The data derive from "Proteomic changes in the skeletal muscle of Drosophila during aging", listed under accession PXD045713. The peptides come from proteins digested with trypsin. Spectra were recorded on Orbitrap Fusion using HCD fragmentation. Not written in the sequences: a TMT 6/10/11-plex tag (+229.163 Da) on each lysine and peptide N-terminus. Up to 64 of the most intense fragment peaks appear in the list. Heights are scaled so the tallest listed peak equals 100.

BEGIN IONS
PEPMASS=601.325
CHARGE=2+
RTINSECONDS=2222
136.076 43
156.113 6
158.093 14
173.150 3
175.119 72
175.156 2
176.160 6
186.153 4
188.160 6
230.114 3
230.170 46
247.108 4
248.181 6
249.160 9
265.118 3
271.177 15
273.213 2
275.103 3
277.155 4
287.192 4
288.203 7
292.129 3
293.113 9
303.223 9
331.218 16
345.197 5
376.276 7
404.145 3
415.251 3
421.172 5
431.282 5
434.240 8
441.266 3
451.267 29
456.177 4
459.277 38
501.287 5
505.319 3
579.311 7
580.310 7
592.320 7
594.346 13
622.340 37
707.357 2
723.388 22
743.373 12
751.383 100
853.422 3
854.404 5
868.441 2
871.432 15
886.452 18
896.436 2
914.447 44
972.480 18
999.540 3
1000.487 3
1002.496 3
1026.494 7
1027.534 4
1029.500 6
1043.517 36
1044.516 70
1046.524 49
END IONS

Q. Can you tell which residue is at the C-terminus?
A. Arginine, symbol R.

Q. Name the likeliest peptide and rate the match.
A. TQYEYLR
Conf.: confident

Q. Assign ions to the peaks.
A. 136.076 (imm. Y), 158.093 (y1-NH3), 175.119 (y1), 230.170 (intact tag), 249.160 (int(YL-CO)), 265.118 (int(YE-CO)), 271.177 (y2-NH3), 275.103 (int(YE-H2O)), 277.155 (int(YL)), 288.203 (y2), 292.129 (int(QY)), 293.113 (int(YE)), 303.223 (a1), 331.218 (b1), 421.172 (int(QYE)), 431.282 (a2), 434.240 (y3-NH3), 441.266 (b2-H2O), 451.267 (y3), 456.177 (int(YEY)), 459.277 (b2), 580.310 (y4), 592.320 (parent-H2O^2), 594.346 (a3), 622.340 (b3), 723.388 (a4), 743.373 (y5), 751.383 (b4), 853.422 (y6-H2O), 854.404 (y6-NH3), 871.432 (y6), 886.452 (a5), 896.436 (b5-H2O), 914.447 (b5), 999.540 (a6), 1027.534 (b6)

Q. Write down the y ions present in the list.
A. y1, y2, y3, y4, y5 and y6.

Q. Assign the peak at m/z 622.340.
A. At m/z 622.340: b3, corresponding to the first 3 residues (TQY), charge 1+.

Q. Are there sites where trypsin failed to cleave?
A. No missed sites.